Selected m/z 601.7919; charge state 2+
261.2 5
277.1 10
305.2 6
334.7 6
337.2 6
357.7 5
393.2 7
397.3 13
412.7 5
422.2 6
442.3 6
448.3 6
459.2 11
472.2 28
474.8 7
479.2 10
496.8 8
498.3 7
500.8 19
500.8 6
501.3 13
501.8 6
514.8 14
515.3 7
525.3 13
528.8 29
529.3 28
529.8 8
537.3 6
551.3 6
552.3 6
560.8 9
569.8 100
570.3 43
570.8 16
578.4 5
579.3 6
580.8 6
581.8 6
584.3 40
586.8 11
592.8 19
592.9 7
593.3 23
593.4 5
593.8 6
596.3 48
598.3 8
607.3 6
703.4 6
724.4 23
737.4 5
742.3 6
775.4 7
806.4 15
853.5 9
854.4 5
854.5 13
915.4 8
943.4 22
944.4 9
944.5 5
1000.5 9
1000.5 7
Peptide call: TTM(+15.99)EKAGAHLQ, 99%
Modified residues: oxidation on M3; Theoretical neutral mass: 1201.5761 Da; Mass error: -5.7 ppm; Bond coverage: 9 of 10; Observed mass: 1201.569 Da; Termini: one end was not made by the enzyme; Residues the ladder does not order: G7-A8
Fragment matches: [(397.3, "y3"), (472.2, "b9(2+)"), (479.2, "b4"), (500.8, "y9(2+)"), (525.3, "y5"), (528.8, "b10(2+)"), (551.3, "y10(2+)"), (578.4, "y6-18"), (592.8, "parent-18(2+)"), (596.3, "y6"), (607.3, "b5"), (724.4, "y7"), (806.4, "b8"), (853.5, "y8"), (854.4, "y8 M+1"), (915.4, "a9"), (943.4, "b9"), (944.4, "b9 M+1"), (1000.5, "y9")]

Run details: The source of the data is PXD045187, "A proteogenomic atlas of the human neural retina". The sample material stems from Homo sapiens. Conditions of this sample: material: neural retina; clinical group: healthy (no visual impairment). Proteolysis: chymotrypsin. Instrument for these spectra: timsTOF Pro 2. Fragment masses are of low resolution, good to about 0.5 m/z.